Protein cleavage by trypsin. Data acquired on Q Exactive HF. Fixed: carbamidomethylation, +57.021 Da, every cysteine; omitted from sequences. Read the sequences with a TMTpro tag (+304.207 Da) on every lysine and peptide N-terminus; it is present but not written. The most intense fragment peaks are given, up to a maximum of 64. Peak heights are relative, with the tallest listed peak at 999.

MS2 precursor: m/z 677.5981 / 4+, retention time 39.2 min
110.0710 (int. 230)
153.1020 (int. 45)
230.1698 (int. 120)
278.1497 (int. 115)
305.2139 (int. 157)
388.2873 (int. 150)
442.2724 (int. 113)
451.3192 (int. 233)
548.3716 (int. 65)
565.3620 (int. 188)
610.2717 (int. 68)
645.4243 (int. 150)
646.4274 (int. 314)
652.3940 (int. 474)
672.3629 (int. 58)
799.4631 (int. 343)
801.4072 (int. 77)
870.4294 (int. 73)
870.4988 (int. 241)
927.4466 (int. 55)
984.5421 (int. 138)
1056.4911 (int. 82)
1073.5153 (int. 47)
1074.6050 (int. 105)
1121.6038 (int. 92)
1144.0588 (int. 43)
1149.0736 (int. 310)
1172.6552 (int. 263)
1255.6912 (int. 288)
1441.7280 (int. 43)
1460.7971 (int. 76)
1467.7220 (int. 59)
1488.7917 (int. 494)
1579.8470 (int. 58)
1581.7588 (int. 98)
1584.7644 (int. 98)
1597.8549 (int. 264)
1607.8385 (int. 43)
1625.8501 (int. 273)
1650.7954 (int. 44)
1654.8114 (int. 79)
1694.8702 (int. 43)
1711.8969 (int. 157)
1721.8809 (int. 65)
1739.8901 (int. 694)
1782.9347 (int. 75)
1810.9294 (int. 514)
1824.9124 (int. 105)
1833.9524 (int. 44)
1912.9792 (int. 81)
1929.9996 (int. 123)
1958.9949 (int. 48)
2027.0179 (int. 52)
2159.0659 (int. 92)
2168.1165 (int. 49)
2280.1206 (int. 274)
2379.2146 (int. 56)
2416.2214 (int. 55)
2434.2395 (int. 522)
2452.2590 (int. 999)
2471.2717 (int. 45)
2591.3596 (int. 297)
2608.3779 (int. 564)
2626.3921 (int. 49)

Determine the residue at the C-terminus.
Lysine, symbol K.

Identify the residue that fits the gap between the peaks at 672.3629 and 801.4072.
The peaks are 129.0443 apart, matching glutamate (E) with residue mass 129.0426.

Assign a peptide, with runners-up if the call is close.
HTEES(+79.97)GEKHNAFSNK
Est. probability: 0.99
Lower-ranked matches: none close

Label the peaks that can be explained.
451.3192 -> y1, 565.3620 -> y2, 652.3940 -> y3, 799.4631 -> y4, 870.4988 -> y5, 984.5421 -> y6, 1121.6038 -> y7, 442.2724 -> b1, 672.3629 -> b3, 801.4072 -> b4, 2168.1165 -> y14-H3PO4, 870.4294 -> b5-H3PO4, 927.4466 -> b6-H3PO4, 1056.4911 -> b7-H3PO4, 1488.7917 -> b8-H3PO4, 1625.8501 -> b9-H3PO4, 1739.8901 -> b10-H3PO4, 1810.9294 -> b11-H3PO4, 2159.0659 -> b14-H3PO4, 110.0710 -> immonium H, 305.2139 -> tag ion

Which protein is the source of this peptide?
Secretogranin-1 (Chgb, O35314), residues 186 to 200.

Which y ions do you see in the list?
y1, y2, y3, y4, y5, y6 and y7.

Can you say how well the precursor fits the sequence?
The m/z should be 677.5969 in theory, so the error is +1.8 ppm.